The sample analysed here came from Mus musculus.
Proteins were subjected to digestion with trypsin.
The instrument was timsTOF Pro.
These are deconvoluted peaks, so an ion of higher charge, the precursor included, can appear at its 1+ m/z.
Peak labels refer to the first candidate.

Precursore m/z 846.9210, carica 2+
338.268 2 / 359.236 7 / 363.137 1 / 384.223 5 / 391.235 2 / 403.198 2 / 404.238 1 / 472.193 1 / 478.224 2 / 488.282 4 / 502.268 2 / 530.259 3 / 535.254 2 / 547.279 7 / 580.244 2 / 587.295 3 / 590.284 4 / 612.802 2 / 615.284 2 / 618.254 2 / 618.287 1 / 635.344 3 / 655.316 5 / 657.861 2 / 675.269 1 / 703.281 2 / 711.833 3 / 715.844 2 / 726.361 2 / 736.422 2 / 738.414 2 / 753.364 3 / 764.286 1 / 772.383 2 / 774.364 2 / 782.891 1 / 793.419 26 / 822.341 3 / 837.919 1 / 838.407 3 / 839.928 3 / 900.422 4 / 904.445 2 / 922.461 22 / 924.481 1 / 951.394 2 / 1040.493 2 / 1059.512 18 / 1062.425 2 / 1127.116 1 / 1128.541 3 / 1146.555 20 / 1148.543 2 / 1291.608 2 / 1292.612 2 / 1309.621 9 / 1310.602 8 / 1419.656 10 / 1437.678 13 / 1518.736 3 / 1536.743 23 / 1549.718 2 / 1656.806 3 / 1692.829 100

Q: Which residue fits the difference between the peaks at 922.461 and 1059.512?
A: It works out to 137.051, which fits histidine (H) (residue mass 137.059).

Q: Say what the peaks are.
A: {"y3": 359.236, "b4": 384.223, "y4": 488.282, "y9^2": 530.259, "b5": 547.279, "y5": 635.344, "y11^2": 655.316, "b7-H2O": 753.364, "y7": 793.419, "p-H2O^2": 837.919, "p-NH3^2": 838.407, "b8": 900.422, "y8-H2O": 904.445, "y8": 922.461, "b10-H2O": 1040.493, "y9": 1059.512, "y10-H2O": 1128.541, "y10": 1146.555, "y11-H2O": 1291.608, "y11-NH3": 1292.612, "y11": 1309.621, "y12-H2O": 1419.656, "y12": 1437.678, "b14": 1518.736, "y13": 1536.743, "p": 1692.829}

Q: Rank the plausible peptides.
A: GVVQYSHEGTFEAIR - 99%

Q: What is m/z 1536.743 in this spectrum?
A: That peak, m/z 1536.743, is y13: the last 13 residues (VQYSHEGTFEAIR), charge 1+.

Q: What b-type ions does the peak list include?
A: b4, b5, b8 and b14.

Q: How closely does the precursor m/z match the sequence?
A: The error is +0.4 ppm relative to the theoretical m/z of 846.9206.